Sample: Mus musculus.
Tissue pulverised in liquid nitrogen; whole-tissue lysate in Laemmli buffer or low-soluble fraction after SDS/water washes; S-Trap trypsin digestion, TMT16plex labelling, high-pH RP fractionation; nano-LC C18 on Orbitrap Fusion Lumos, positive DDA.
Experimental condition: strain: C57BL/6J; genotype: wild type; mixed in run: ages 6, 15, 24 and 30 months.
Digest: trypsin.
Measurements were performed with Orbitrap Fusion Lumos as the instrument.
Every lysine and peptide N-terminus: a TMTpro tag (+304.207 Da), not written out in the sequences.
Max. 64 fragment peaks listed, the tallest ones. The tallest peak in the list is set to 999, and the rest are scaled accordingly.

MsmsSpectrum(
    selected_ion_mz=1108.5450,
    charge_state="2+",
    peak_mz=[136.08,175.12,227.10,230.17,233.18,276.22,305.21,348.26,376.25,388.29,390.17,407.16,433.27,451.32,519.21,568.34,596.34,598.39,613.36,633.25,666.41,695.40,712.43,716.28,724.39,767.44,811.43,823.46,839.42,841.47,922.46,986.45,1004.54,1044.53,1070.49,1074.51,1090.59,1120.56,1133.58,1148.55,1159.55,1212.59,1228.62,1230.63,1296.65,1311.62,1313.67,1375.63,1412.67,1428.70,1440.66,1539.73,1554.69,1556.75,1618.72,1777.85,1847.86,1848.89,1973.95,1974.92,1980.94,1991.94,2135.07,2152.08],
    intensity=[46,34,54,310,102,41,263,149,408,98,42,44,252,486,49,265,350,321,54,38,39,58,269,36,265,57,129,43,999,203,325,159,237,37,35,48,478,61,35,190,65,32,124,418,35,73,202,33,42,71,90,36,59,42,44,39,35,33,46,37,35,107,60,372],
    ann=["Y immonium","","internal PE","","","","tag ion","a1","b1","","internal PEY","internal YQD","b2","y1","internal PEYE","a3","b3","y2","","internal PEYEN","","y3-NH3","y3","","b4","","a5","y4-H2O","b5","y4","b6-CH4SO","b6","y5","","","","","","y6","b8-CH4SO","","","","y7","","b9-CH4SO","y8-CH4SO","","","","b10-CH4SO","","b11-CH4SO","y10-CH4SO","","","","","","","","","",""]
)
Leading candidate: AGYQDM[Oxidation]PEYENFK
Confidence: 0.99
Lower-ranked matches: none
Molecular formula: C87[13C]14H148N18[15N]4O31S; Precursor error: +0.1 ppm; Bonds covered: 12 of 12; Taxon: Mus musculus